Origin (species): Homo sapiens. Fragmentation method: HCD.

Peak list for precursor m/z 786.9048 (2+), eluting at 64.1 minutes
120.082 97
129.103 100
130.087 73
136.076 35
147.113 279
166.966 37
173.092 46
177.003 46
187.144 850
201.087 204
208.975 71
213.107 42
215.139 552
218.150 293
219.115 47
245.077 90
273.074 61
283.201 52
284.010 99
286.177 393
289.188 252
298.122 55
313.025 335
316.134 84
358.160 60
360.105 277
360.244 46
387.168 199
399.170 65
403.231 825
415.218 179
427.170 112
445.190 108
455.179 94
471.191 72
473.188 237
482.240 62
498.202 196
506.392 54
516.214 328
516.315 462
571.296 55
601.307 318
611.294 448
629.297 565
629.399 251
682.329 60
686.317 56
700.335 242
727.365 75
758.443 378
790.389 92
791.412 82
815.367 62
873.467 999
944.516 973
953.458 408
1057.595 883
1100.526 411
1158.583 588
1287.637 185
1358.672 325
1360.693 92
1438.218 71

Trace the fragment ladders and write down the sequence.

Neutral precursor mass: 1571.795 Da, from m/z 786.9048 at charge 2+.

Here is the y series, read from the C-terminus and starting from water plus a proton (19.018):
y1 147.113: +128.095 = K
y2 218.150: +71.037 = A
y3 289.188: +71.038 = A
y4 403.231: +114.043 = N
y5 516.315: +113.084 = L/I
y6 629.399: +113.084 = L/I
y7 758.443: +129.044 = E
y8 873.467: +115.024 = D
y9 944.516: +71.049 = A
y10 1057.595: +113.079 = L/I
Going from the last y ion to the whole peptide (MH+): 515.21 = residues left unassigned

In the b series, reading runs from the N-terminus and begins at a proton (1.007):
b 516.214: +515.207 = residues left unassigned
b 629.297: +113.083 = L/I
b 700.335: +71.038 = A
b 815.367: +115.032 = D

These steps get as far as <515.207>LADELLNAAK, leaving the gaps open. L is written for L/I.

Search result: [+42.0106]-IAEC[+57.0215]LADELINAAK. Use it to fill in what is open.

[+42.0106]-IAEC[+57.0215] weighs 515.205, for the gap of 515.207.
The peptide's calculated mass is 1571.787 Da.

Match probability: 98%
Assigned peaks: 147.113 y1+; 218.150 y2+; 289.188 y3+; 403.231 y4+; 516.315 y5+; 629.399 y6+; 758.443 y7+; 873.467 y8+; 944.516 y9+; 1057.595 y10+; 516.214 b4+; 629.297 b5+; 700.335 b6+; 815.367 b7+; 129.103 y1-H2O+; 130.087 y1-NH3+; 498.202 b4-H2O+; 611.294 b5-H2O+; 682.329 b6-H2O+; 601.307 a5+; 173.092 internal AE-CO; 201.087 internal AE; 245.077 internal DE; 358.160 internal DEL